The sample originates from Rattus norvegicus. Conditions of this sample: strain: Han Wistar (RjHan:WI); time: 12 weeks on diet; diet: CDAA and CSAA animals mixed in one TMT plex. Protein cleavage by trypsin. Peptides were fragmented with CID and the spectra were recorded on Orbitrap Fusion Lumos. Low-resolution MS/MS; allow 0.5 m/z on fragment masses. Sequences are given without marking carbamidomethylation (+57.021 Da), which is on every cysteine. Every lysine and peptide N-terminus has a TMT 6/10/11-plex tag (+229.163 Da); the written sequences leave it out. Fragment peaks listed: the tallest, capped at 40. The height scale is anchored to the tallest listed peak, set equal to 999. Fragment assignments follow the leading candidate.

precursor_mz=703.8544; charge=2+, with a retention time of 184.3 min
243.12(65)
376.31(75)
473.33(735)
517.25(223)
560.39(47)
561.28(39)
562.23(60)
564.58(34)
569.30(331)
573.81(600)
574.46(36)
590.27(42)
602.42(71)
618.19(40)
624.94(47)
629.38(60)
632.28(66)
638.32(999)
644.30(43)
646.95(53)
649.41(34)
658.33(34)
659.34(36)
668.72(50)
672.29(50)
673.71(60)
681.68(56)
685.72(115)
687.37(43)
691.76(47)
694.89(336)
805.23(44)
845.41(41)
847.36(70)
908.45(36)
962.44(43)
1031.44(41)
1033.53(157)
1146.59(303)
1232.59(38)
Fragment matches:
y5: 560.39
b4: 632.28
b7 +SGA: 847.36
b8 +D: 962.44
b9 +A: 1033.53
b10 +L: 1146.59
y2-H2O: 243.12
p-H2O^2+: 694.89
Putative peptide: MAEASGADALEL
How sure: firm
Formula: C56[13C]4H100N13[15N]O22S
Theoretical neutral mass: 1405.6962 Da
Precursor error: -1.4 ppm
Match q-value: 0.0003
Neutral mass: 1405.694 Da
Specificity: one end was not made by the enzyme
Order taken from the database: M1-A4, S5-A7, E11-L12